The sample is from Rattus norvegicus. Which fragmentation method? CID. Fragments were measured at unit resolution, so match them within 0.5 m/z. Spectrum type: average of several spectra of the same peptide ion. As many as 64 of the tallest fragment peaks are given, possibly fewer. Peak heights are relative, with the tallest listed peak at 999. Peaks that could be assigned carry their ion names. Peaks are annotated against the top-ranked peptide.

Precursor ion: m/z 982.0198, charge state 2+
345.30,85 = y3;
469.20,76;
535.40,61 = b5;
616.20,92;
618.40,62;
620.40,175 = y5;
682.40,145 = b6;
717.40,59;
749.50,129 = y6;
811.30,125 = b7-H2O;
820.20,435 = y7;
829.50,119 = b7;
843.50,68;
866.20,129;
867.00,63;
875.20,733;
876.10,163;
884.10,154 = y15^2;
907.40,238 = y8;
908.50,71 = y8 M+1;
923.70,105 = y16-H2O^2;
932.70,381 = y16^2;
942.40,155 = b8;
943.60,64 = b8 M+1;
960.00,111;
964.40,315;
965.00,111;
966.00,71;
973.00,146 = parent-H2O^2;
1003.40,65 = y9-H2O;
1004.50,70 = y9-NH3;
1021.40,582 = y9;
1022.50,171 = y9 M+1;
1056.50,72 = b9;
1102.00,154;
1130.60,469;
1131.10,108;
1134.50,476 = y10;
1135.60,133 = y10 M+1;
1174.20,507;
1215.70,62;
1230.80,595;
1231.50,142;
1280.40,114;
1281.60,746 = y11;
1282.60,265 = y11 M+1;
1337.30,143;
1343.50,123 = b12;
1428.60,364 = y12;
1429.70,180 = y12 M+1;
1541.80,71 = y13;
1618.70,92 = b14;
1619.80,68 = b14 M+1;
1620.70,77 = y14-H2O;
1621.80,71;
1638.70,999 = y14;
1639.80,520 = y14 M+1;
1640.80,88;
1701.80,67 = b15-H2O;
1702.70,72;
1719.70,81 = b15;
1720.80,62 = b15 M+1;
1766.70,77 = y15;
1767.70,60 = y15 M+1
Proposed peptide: VPQPLFFINSAEFQTPK - 99%
Chemical formula: C94H139N21O25
Explained intensity: 64%
Backbone bonds with an ion: 14 of 16
Residues the ladder does not order: F13-Q14, P16-K17